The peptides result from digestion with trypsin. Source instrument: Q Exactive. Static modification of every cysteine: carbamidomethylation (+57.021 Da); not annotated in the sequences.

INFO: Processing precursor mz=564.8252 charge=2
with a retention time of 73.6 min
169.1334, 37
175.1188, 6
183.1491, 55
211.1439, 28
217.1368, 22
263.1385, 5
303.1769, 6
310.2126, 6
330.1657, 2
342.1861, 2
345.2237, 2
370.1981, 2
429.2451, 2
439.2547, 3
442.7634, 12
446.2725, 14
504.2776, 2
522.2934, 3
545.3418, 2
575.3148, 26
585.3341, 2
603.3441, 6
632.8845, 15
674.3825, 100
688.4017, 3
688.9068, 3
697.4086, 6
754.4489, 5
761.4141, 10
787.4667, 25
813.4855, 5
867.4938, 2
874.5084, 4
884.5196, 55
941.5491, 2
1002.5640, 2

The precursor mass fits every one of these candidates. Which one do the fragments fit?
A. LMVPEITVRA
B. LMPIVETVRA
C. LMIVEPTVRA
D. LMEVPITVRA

It is B, LMPIVETVRA.

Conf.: 99%
Peak labels: internal-PI-28 at 183.1491; internal-PI at 211.1439; a2 at 217.1368; internal-PIV at 310.2126; internal-VET at 330.1657; b3 at 342.1861; y3 at 345.2237; y4-17 at 429.2451; internal-PIVE at 439.2547; y8^2 at 442.7634; y4 at 446.2725; y5 at 575.3148; y6 at 674.3825; y7 at 787.4667; y8-17 at 867.4938; y8 at 884.5196